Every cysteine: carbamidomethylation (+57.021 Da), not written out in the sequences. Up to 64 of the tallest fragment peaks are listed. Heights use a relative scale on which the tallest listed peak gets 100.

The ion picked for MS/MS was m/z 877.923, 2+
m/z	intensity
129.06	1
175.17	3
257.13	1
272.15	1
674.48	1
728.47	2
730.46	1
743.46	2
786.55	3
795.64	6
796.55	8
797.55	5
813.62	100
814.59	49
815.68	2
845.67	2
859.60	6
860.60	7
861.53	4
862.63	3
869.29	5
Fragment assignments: 129.06 y(1)-H2O; 257.13 b(2); 813.62 y(14) 2+
Rank 1: KKQDEGMFVQQSDSK 0.50; QSPSESPRQSPSQSPR 0.10; another sequence or form 0.40

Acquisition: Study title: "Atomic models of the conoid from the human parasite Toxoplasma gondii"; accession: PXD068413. Source organism: Toxoplasma gondii. The proteins had been digested by trypsin. Data acquired on Orbitrap Eclipse. Low-resolution MS/MS; allow 0.5 m/z on fragment masses.